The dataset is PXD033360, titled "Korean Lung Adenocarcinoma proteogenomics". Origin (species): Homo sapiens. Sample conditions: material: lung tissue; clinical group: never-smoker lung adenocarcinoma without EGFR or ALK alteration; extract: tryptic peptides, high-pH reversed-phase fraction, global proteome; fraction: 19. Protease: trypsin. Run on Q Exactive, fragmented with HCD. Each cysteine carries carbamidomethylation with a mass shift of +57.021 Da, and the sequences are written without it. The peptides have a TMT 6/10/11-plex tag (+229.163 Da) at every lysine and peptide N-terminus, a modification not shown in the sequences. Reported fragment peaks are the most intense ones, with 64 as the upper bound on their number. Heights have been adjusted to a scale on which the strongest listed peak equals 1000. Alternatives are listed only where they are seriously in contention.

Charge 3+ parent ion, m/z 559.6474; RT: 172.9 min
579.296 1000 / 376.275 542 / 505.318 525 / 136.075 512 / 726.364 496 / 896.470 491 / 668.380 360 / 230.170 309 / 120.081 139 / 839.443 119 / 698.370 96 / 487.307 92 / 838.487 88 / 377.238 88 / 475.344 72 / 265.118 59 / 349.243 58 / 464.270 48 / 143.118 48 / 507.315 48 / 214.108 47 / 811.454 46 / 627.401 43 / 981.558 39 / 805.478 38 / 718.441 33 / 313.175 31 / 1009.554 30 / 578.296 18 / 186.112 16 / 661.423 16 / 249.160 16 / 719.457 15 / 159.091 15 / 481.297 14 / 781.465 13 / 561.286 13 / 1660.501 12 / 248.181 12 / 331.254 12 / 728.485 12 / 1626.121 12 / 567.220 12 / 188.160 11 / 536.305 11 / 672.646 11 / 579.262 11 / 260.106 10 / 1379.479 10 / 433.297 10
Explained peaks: 376.275 is y1, 505.318 is y2, 668.380 is y3, 781.465 is y4, 838.487 is y5, 377.238 is b1, 464.270 is b2, 579.296 is b3, 726.364 is b4, 839.443 is b5, 896.470 is b6, 1009.554 is b7, 487.307 is y2-H2O, 561.286 is b3-H2O, 349.243 is a1, 698.370 is a4, 811.454 is a5, 981.558 is a7, 120.081 is F immonium, 136.075 is Y immonium, 230.170 is intact tag
Peptide call: FSDFLGLYEK
How sure: confident
Mods: only the fixed ones
Calculated monoisotopic mass: 1675.9227 Da
Explained intensity: 88%
Cleavages seen: 9 of 9
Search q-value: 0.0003
Protein match: Sorting nexin-1 (SNX1, Q13596)